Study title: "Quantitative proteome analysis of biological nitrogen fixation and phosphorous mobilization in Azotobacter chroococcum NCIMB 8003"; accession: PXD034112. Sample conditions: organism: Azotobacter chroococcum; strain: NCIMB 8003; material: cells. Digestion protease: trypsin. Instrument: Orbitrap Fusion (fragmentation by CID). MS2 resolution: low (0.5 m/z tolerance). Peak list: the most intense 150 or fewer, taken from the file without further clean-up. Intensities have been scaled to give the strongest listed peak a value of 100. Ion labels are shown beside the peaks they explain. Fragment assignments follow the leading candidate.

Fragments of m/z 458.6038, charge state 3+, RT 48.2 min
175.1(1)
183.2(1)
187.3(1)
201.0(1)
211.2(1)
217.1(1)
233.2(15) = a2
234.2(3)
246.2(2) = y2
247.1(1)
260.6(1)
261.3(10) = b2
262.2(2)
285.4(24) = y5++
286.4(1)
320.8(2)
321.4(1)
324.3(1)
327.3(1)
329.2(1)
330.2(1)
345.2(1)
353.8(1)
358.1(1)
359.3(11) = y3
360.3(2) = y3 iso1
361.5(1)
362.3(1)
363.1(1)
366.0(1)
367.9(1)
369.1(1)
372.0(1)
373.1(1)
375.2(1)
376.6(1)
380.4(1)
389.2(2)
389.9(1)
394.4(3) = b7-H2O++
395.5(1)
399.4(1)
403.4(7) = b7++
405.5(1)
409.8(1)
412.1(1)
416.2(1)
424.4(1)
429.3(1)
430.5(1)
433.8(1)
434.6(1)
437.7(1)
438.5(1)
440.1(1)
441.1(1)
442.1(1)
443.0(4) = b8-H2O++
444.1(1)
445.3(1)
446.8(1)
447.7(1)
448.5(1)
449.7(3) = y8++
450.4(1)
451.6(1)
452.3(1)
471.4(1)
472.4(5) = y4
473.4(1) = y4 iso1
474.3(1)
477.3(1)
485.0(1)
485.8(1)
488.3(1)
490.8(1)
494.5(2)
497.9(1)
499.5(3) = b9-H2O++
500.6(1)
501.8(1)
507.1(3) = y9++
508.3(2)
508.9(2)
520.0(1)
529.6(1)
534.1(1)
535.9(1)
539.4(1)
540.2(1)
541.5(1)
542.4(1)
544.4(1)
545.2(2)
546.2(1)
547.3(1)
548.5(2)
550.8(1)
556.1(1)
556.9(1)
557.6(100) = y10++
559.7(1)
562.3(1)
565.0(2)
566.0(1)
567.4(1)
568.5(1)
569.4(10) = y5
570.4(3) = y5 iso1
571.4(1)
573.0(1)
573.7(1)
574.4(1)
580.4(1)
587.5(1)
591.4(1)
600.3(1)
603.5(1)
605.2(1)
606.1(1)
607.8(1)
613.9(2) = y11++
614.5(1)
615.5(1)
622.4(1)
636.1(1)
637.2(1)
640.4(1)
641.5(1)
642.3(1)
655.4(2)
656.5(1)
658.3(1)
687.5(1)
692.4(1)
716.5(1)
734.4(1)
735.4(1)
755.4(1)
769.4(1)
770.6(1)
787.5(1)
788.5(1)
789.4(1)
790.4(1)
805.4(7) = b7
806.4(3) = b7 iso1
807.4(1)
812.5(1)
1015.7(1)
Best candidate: FITDKEAPLLAR 0.75; FITDKEAPLIAR 0.20
These differ only by I and L, which have the same mass.